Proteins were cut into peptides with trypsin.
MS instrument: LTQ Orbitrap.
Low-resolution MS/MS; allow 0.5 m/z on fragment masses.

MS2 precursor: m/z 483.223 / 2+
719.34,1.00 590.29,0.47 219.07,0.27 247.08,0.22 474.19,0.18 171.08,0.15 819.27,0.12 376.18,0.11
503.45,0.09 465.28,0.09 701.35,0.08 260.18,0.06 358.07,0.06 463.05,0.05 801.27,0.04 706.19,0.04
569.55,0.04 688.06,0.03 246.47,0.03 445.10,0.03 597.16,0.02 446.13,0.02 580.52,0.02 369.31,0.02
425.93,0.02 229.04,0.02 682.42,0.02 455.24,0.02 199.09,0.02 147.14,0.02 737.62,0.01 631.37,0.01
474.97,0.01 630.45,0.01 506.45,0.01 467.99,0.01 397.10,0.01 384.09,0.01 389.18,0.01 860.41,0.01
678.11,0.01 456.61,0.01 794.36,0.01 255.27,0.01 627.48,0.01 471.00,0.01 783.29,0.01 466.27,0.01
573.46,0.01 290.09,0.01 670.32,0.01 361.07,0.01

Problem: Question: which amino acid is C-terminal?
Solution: The residue is lysine (K).

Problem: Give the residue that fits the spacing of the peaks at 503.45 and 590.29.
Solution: A difference of 86.84 is observed; it matches serine (S), residue mass 87.03.

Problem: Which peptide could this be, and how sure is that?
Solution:
- DMESGWLK, 0.99

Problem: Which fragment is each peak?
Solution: {"219.07": "a2", "247.08": "b2", "260.18": "y2", "358.07": "b3-18", "376.18": "b3", "445.10": "b4-18", "463.05": "b4", "474.19": "prec-18(2+)", "503.45": "y4", "590.29": "y5", "688.06": "b6-18", "701.35": "y6-18", "706.19": "b6", "719.34": "y6", "801.27": "b7-18", "819.27": "b7"}

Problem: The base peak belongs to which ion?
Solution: m/z 719.34 is y6: the last 6 residues (ESGWLK), charge 1+.

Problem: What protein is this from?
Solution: RNA helicase (OsJ_05035, B9F1R2), residues 494 to 501; the same sequence is also encoded elsewhere (other genes: 2).

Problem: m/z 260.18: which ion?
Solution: The ion observed at m/z 260.18 is y2. It represents the last 2 residues (LK), charge 1+.

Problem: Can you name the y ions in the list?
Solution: y2, y4, y5 and y6.